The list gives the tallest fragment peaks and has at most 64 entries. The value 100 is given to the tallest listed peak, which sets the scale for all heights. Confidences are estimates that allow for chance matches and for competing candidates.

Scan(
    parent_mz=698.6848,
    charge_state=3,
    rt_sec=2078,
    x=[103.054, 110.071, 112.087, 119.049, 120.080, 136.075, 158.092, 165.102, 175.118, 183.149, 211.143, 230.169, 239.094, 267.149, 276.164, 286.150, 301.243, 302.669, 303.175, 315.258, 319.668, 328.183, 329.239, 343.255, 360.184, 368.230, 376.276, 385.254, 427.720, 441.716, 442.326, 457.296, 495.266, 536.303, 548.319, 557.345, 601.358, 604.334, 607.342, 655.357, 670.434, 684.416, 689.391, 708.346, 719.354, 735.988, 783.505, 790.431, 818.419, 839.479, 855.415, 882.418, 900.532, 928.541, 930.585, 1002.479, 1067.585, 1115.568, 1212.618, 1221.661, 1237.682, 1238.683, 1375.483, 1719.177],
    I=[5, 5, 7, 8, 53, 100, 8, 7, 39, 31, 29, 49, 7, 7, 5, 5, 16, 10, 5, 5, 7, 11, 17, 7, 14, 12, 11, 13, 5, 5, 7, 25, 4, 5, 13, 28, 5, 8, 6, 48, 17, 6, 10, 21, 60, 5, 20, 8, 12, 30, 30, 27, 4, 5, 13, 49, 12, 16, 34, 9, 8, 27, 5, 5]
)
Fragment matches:
y1	175.12
y3	385.25
y4	548.32
y5	708.35
y6	855.42
y7	1002.48
y8	1115.57
y9	1212.62
b1	343.26
b2	457.30
b3	604.33
b4	719.35
b5	882.42
y1-NH3	158.09
y3-NH3	368.23
b4-CH4SO	655.36
b5-CH4SO	818.42
a1	315.26
int PL-CO	183.15
int PL	211.14
immonium R-NH3	112.09
immonium F	120.08
immonium Y	136.08
intact tag	230.17
Shortlist:
1. [+229.1629]-LNM[+15.9949]DYPLFFC[+57.0215]YPLR [firm]
Chemical formula: C96[13C]4H145N20[15N]O24S2
Monoisotopic mass: 2093.0317 Da
Intensity explained: 64%
Bonds covered: 12 of 13
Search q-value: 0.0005
Protein: Cadherin-17 (CDH17, A0A8V0YEJ3)
Position in protein: 666-679
Taxon: Gallus gallus
Neutral mass: 2093.033 Da
Order not fixed by the main ion series: P12-L13

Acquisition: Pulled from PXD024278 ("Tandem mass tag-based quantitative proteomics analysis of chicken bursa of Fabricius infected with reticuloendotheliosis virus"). Species: Gallus gallus. The sample: strain: specific-pathogen-free chicken; material: bursa of Fabricius; fraction: 8. Proteins were subjected to digestion with trypsin. The spectra come from Q Exactive Plus, and fragmentation was by HCD.